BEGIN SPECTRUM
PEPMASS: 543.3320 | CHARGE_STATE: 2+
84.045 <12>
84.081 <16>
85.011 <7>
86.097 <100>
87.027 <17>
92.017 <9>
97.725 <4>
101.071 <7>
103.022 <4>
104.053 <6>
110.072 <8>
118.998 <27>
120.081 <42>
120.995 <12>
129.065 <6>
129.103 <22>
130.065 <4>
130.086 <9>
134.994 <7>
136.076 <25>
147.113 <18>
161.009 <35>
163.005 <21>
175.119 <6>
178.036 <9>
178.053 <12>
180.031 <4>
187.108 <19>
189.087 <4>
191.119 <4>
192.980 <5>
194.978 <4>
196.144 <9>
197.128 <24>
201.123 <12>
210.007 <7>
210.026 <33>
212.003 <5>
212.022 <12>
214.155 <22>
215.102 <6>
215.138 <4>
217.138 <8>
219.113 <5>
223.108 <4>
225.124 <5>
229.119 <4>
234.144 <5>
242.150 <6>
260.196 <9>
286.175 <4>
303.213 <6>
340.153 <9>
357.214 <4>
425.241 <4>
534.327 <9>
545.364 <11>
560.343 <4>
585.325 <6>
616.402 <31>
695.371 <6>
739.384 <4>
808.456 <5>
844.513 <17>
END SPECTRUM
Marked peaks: 147.113: y1 +K, 260.196: y2 +I, 545.364: y5 +TAL, 616.402: y6 +A, 844.513: y8 +DI, 242.150: b2 +QI, 129.103: y1-H2O, 130.086: y1-NH3, 225.124: b2-NH3, 340.153: b3-NH3, 695.371: b7-H2O, 808.456: b8-H2O, 101.071: a1, 214.155: a2, 534.327: precursor-H2O++, 286.175: int(IAT), 357.214: int(IATA), 84.045: immonium Q-NH3, 84.081: immonium K-NH3, 86.097: immonium L/I
Peptide: QIDIATALIK
Est. probability: 99%
Calculated mass: 1084.6492 Da
Mass error: +0.2 ppm
Explained intensity: 41%
Bonds covered: 5 of 9
Observed mass: 1084.649 Da
Residues the ladder does not order: Q1-I2, D3-I4, T6-L8

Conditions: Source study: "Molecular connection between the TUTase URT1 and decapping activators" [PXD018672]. Origin (species): Arabidopsis thaliana. The peptides result from digestion with trypsin.